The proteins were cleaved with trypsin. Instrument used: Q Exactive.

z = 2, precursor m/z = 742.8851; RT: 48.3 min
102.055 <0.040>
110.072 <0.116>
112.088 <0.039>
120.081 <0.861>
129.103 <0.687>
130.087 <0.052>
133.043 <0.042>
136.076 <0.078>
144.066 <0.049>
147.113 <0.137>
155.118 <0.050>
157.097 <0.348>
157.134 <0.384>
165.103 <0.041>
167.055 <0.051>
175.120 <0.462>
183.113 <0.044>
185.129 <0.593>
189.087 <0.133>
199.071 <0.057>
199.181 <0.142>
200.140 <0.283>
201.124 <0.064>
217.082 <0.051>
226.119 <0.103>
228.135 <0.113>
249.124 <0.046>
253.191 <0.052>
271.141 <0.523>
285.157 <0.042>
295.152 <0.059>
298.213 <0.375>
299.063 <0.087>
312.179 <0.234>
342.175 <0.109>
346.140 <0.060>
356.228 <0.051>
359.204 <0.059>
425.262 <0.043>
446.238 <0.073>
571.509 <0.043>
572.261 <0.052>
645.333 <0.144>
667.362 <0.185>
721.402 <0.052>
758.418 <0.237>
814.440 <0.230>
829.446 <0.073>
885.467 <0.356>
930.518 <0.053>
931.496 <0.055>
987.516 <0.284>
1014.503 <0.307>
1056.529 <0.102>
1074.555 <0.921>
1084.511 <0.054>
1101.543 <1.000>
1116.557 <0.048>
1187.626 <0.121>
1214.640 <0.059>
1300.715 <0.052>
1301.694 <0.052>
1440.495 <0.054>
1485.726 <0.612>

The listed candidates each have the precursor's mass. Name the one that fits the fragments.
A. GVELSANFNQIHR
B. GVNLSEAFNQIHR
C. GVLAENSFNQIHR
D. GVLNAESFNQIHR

B fits best. b and y ions matched to peaks: 6 for A, 11 for B, 6 for C and 7 for D.

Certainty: confident, 99%
Explained peaks: 1101.543 [y9], 120.081 [imm F], 129.103 [a2], 271.141 [b3], 175.120 [y1], 885.467 [y7], 157.097 [b2], 1014.503 [y8], 200.140 [int. NL-CO], 312.179 [y2], 814.440 [y6], 667.362 [y5], 189.087 [int. SE-CO], 110.072 [imm H], 228.135 [int. NL], 201.124 [int. LS], 1214.640 [y10], 295.152 [y2-NH3], 199.071 [int. SE-H2O], 1084.511 [y9-NH3], 217.082 [int. SE], 183.113 [int. LS-H2O], 425.262 [y3], 102.055 [imm E], 112.088 [imm R-NH3]
Likely also present: AILISGTALAQSPSR [z=2] - 185.129 [b2], 298.213 [b3], 359.204 [y3], 446.238 [y4], 645.333 [y6], 758.418 [y7], 1074.555 [y11]